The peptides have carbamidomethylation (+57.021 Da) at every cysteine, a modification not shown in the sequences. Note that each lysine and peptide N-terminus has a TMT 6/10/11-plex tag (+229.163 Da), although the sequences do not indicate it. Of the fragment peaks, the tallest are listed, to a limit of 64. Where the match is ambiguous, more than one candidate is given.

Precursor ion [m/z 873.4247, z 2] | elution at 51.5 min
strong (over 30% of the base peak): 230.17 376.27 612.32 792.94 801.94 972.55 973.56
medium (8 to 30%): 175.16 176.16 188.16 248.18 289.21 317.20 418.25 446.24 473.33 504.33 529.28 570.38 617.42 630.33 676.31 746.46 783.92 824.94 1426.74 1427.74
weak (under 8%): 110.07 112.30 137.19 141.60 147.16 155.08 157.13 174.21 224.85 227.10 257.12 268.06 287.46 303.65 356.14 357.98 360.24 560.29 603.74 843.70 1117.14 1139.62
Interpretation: SEM[Oxidation]T[Phospho]PEELQK
Estimated probability: 98%
Modified residues: oxidation on M3 and phosphorylation on T4
Molecular formula: C65[13C]8H123N14[15N]2O28PS
Theoretical neutral mass: 1744.8360 Da
Precursor error: -0.7 ppm
Matched intensity: 47%
Backbone bonds with an ion: 7 of 9
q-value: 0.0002
Assigned peaks: 376.27 = y1+ +K | 504.33 = y2+ +Q | 617.42 = y3+ +L | 746.46 = y4+ +E | 972.55 = y6+ +PE | 317.20 = b1+ +S | 446.24 = b2+ +E | 529.28 = b3-CH4SO+ | 676.31 = b4-H3PO4+ | 289.21 = a1+ | 418.25 = a2+ | 356.14 = PEE internal | 230.17 = intact tag | 973.56 = y6+ iso1

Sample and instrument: The biological material was derived from Homo sapiens. Cleavage enzyme: trypsin. Instrument for these spectra: Q Exactive.